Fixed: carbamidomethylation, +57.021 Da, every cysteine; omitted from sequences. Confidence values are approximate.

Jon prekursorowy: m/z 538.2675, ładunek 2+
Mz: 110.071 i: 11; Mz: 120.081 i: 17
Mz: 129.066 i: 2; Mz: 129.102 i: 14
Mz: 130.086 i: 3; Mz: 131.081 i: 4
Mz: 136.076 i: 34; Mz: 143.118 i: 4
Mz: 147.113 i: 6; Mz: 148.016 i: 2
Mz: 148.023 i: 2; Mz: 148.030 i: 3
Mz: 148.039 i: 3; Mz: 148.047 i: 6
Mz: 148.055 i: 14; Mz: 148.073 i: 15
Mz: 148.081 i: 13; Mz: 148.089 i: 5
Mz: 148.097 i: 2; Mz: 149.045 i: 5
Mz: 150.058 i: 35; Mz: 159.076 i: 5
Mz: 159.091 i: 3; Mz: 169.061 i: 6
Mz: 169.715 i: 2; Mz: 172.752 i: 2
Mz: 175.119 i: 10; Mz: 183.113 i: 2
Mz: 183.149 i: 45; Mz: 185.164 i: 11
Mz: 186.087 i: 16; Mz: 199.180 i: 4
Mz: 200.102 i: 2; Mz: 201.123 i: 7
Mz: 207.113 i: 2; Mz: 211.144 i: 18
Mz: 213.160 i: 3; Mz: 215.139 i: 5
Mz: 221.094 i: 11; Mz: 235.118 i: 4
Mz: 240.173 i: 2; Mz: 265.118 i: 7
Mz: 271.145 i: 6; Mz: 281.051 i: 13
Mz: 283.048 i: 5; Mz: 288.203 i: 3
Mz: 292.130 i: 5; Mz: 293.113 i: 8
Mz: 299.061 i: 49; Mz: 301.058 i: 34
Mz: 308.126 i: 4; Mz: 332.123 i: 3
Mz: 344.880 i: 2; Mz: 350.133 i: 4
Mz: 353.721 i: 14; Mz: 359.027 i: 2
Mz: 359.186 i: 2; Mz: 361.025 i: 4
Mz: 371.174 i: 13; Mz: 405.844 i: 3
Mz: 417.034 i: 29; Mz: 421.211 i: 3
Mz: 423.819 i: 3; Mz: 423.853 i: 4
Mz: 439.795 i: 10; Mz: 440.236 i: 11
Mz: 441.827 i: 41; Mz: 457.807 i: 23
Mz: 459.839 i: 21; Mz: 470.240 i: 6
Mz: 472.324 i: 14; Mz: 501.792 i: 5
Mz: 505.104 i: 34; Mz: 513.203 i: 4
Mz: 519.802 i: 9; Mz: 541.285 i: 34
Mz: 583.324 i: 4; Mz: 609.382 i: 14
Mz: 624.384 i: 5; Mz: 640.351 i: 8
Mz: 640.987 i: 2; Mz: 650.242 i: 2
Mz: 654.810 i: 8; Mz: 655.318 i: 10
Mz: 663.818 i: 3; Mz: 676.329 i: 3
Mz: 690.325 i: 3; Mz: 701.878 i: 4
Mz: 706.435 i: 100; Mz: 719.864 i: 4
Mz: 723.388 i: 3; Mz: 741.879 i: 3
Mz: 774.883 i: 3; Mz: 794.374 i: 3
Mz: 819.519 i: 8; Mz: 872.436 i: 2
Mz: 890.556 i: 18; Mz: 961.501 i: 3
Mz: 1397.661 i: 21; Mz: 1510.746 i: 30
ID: GQPLCVLSAM
Probability correct: 0.75
Peak annotations: y1 150.058 | b2 186.087 | y2 221.094 | b6 655.318 | b2-17 169.061 | y3 308.126 | y4 421.211 | y8-18 872.436

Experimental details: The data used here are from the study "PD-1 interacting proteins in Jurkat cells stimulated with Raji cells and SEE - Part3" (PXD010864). Source organism: Homo sapiens. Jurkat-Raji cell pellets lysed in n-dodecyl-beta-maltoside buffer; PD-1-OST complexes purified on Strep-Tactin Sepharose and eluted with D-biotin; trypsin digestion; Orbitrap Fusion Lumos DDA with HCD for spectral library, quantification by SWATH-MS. Sample details: strain: Jurkat T cells with Raji B cells; material: cell lysate; extract: Strep-Tactin affinity purification of PD-1 complexes. Proteins were proteolysed with trypsin. Spectra from Orbitrap Fusion Lumos. Peaks come from MaxQuant's processed lists, in which most multiply charged fragments are given as 1+.